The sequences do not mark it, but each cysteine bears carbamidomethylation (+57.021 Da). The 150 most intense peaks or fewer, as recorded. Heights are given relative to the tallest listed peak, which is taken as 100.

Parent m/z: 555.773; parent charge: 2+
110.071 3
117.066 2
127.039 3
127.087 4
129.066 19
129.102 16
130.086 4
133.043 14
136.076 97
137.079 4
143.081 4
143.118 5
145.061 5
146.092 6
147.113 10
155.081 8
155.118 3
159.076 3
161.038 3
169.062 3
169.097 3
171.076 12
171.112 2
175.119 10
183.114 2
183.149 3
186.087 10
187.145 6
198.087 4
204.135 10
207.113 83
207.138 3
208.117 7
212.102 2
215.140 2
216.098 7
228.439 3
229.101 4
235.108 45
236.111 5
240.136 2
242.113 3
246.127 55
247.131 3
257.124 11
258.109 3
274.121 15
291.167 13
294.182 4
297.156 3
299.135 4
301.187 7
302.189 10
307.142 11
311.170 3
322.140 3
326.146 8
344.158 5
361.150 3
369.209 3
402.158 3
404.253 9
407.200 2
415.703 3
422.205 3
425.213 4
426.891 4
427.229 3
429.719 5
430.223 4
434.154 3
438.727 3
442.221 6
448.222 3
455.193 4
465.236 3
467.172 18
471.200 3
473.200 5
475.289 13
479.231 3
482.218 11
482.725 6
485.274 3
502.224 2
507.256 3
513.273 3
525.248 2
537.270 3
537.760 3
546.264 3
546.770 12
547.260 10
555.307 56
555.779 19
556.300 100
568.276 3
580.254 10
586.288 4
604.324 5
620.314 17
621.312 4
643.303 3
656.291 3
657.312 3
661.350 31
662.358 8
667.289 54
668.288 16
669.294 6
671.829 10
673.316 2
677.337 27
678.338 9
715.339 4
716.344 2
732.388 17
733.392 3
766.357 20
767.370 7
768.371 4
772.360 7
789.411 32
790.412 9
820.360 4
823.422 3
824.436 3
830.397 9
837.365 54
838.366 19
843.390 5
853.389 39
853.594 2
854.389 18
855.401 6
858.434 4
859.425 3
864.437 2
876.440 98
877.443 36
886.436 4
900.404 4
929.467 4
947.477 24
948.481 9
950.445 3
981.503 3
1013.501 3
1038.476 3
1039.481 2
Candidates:
1) YASGAGEALSGK (very strong, 99%)
Molecular formula: C47H75N13O18
Intensity explained: 44%
Protein: Collagen type XII alpha 1 chain (Col12a1, A0A0G2KAJ7)
Location: 887-898
Protein's organism: Rattus norvegicus
Measured neutral mass: 1109.531 Da
Cleavage: one end was not made by the enzyme
Fragment assignments: 147.11 = y1; 204.14 = y2; 291.17 = y3; 404.25 = y4; 475.29 = y5; 604.32 = y6; 661.35 = y7; 732.39 = y8; 789.41 = y9; 876.44 = y10; 438.73 = y10 2+; 947.48 = y11; 235.11 = b2; 322.14 = b3; 129.10 = y1-H2O; 130.09 = y1-NH3; 858.43 = y10-H2O; 859.43 = y10-NH3; 429.72 = y10-H2O 2+; 929.47 = y11-H2O; 465.24 = y11-H2O 2+; 361.15 = b4-H2O; 207.11 = a2; 546.77 = prec-H2O 2+; 547.26 = prec-NH3 2+; 555.78 = prec 2+; 117.07 = internal-SG-CO; 129.07 = internal-GA; 145.06 = internal-SG; 159.08 = internal-AS; 186.09 = internal-GAG; 198.09 = internal-ASG-H2O; 216.10 = internal-ASG; 258.11 = internal-AGE; 136.08 = Y immonium; 137.08 = Y immonium iso1; 208.12 = a2 iso1; 236.11 = b2 iso1; 430.22 = y10-H2O 2+ iso1; 662.36 = y7 iso1; 733.39 = y8 iso1; 790.41 = y9 iso1; 877.44 = y10 iso1; 948.48 = y11 iso1

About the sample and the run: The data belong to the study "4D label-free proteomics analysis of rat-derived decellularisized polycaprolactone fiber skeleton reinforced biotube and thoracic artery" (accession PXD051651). The sample was sourced from Rattus norvegicus. Recorded for this sample: material: decellularized polycaprolactone fiber reinforced biotube. The proteins were cleaved with trypsin. Spectra from Orbitrap Fusion, fragmentation method HCD.